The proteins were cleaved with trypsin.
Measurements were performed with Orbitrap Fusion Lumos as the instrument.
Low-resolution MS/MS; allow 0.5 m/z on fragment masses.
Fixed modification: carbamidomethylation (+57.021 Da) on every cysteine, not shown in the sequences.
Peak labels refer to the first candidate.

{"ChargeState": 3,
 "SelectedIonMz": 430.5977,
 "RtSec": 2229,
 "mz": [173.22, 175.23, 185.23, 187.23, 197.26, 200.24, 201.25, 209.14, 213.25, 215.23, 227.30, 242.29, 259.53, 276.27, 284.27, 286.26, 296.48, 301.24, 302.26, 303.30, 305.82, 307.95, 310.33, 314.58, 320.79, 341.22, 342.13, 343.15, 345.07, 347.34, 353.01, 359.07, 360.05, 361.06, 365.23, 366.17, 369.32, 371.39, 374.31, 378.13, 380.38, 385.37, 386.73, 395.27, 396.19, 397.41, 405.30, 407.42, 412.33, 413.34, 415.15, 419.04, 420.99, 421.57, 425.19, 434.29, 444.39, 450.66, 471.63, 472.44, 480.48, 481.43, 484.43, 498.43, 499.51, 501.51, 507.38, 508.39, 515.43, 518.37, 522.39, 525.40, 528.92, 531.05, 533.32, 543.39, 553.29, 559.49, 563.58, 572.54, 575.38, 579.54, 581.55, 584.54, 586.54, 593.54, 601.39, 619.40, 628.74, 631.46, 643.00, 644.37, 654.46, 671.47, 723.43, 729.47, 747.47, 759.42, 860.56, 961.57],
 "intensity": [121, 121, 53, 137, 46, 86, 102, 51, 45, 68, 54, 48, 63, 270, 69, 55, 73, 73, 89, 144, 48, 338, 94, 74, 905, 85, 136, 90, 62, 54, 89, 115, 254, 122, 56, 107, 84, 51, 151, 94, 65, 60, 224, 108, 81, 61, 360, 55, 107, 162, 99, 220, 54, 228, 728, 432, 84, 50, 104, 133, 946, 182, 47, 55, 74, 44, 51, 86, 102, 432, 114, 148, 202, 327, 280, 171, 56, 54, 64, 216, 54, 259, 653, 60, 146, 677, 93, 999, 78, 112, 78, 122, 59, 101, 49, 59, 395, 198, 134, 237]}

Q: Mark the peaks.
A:
175.23 y_1
276.27 y_2
405.30 y_3
518.37 y_4
619.40 y_5
310.33 y_5 2+
747.47 y_6
374.31 y_6 2+
860.56 y_7
961.57 y_8
531.05 y_9 2+
581.55 y_10 2+
543.39 b_5
671.47 b_6
386.73 b_7 2+
729.47 y_6-H2O
213.25 b_2-NH3
412.33 b_4-H2O
525.40 b_5-H2O
654.46 b_6-NH3
434.29 b_8-H2O 2+

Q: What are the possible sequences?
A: KTVTIKTIETR (99%)

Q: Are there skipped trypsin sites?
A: The chain stayed uncut after K1 and K6, which makes 2.

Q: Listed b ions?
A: b5, b6 and b7.

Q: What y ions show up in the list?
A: y1, y2, y3, y4, y5, y6, y7, y8, y9 and y10.